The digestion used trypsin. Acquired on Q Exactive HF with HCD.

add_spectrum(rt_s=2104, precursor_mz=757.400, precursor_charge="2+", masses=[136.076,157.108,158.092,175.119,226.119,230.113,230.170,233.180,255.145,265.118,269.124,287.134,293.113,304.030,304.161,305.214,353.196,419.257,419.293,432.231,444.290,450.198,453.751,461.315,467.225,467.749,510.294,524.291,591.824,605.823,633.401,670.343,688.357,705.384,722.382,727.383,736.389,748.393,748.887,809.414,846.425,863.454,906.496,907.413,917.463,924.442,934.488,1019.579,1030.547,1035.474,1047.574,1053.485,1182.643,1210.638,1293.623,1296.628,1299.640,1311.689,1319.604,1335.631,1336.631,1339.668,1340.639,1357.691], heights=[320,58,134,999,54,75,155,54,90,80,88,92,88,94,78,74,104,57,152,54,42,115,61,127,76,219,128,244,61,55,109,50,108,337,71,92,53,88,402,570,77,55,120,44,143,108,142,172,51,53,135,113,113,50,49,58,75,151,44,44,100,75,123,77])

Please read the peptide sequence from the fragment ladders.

The precursor at m/z 757.400, charge 2+, has a neutral mass of 1512.785 Da.

Take water plus a proton (19.018) as the start and read the y series from the C-terminus:
y1 175.119: +156.101 = R
y2 304.161: +129.042 = E
y3 467.225: +163.064 = Y
y? 722.382: +255.157 = a gap consistent with R + V
y? 809.414: +87.032 = S
y? 924.442: +115.028 = D
y? 1053.485: +129.043 = E
From the end of the y ladder to the whole peptide (MH+): 460.31 = R with the terminal +304.21

b fragments, read from the N-terminus, starting with one proton (1.007):
b1 461.315: +460.308 = R with the terminal +304.21
b3 705.384: +244.069 = a gap consistent with D + E, or M(+15.99) + P
b5 863.454: +158.070 = a gap consistent with A + S, or G + T
b6 934.488: +71.034 = A
b7 1047.574: +113.086 = L/I
b8 1210.638: +163.064 = Y
From: last b ion; to: whole peptide (MH+ - H2O); difference: 285.14 = a gap consistent with E + R, or V + W

The complement of y 722.382 lies 71.04 from b 863.454: A

[TMTpro]-REDSAALYER is the matched peptide, and its calculated mass is 1512.786 Da. The ladders do not distinguish L from I.

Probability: 0.99
Assignments:
y1: 175.119
y2: 304.161
y3: 467.225
y6: 722.382
y7: 809.414
y8: 924.442
y9: 1053.485
b1: 461.315
b3: 705.384
b5: 863.454
b5(2+): 432.231
b6: 934.488
b6(2+): 467.749
b7: 1047.574
b7(2+): 524.291
b8: 1210.638
b8(2+): 605.823
b9(2+): 670.343
y1-18: 157.108
y1-17: 158.092
y2-17: 287.134
y3-17: 450.198
y8-17: 907.413
y9-18: 1035.474
b3-17: 688.357
b5-17: 846.425
b6-17: 917.463
b7-17: 1030.547
a6: 906.496
a7: 1019.579
a8: 1182.643
prec-18(2+): 748.393
prec-17(2+): 748.887
int(SAA): 230.113
int(YE-28): 265.118
int(YE): 293.113
Imm-Y: 136.076
tag ion: 305.214